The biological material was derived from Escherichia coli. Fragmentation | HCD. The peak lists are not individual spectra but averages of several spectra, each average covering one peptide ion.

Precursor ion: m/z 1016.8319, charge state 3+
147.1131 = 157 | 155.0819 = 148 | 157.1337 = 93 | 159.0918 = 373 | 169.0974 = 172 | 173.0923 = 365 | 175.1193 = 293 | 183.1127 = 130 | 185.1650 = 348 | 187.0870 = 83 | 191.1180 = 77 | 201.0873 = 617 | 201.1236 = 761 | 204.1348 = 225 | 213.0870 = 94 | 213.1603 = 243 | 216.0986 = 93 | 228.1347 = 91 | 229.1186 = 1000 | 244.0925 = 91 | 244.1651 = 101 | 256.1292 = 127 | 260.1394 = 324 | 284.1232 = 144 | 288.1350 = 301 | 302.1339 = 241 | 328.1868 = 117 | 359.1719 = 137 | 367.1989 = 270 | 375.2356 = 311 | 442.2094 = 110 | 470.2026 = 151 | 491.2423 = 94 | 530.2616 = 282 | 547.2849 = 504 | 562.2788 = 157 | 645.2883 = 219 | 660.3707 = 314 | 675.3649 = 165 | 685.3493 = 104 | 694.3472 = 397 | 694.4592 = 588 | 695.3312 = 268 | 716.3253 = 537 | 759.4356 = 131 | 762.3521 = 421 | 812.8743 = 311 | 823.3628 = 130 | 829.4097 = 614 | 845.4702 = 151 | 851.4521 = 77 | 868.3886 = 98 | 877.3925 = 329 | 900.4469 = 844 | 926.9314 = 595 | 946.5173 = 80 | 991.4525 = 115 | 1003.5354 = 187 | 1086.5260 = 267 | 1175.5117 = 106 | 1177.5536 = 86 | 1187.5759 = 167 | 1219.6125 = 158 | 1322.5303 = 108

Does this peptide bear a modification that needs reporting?
Yes; oxidation on M9.

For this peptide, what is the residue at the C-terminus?
Lysine (K).

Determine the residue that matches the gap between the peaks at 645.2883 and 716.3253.
A gap of 71.0370 fits alanine (A), residue mass 71.0371.

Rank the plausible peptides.
DIRFETPLM[Oxidation]WIDKAETWALADYYGK
Reliability: 95%

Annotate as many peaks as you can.
229.1186: b2 | 900.4469: y8 | 201.1236: a2 | 201.0873: internal-AE | 829.4097: y7 | 716.3253: y6 | 159.0918: imm W | 173.0923: internal-AE-CO | 260.1394: internal-TW-CO | 288.1350: internal-TW | 530.2616: y4 | 367.1989: y3 | 1086.5260: y9 | 302.1339: internal-AET | 204.1348: y2 | 645.2883: y5 | 1187.5759: y10 | 147.1131: y1 | 284.1232: internal-AET-H2O | 359.1719: internal-TWA | 442.2094: y8-NH3(2+)

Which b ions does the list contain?
b2.

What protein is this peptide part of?
7-cyano-7-deazaguanine synthase (queC, P77756), residues 153 to 177.

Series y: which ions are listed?
y1, y2, y3, y4, y5, y6, y7, y8, y9 and y10.